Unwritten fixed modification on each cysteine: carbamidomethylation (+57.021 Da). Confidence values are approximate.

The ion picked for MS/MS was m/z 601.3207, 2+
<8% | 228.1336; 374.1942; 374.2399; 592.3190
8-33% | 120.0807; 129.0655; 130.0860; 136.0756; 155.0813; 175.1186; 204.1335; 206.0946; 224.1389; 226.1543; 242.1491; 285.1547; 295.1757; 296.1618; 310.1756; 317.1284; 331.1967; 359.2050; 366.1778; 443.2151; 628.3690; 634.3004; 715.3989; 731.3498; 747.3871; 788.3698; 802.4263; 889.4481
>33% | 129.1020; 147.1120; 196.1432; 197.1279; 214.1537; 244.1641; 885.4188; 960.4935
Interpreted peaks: 147.1120 -> y1, 244.1641 -> y2, 331.1967 -> y3, 628.3690 -> y6, 715.3989 -> y7, 802.4263 -> y8, 889.4481 -> y9, 960.4935 -> y10, 242.1491 -> b2, 129.1020 -> y1-H2O, 130.0860 -> y1-NH3, 226.1543 -> y2-H2O, 224.1389 -> b2-H2O, 295.1757 -> b3-H2O, 296.1618 -> b3-NH3, 214.1537 -> a2, 592.3190 -> parent-H2O 2+
Plausible peptides:
* QIASSSPSLSPK (secure)
Modifications: none | Chemical formula: C51H88N14O19 | From protein: Protein TANC1 (Tanc1, Q0VGY8) | Location: 436-447 | Protein's organism: Mus musculus | Precursor neutral mass: 1200.627 Da
Further peaks fit a co-eluting peptide: MGQPGPGSMPSR, charge 2, m/z 601.27; its peaks: 175.1186 -> y1, 317.1284 -> b3, 731.3498 -> y7, 788.3698 -> y8, 885.4188 -> y9

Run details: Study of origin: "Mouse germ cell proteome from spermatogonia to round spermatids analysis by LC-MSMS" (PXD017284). Organism of origin: Mus musculus. Experimental condition: material: male germ cells; fraction: fraction 3. Peptides were produced with trypsin as the protease. Note that the data were acquired on Q Exactive HF with HCD fragmentation.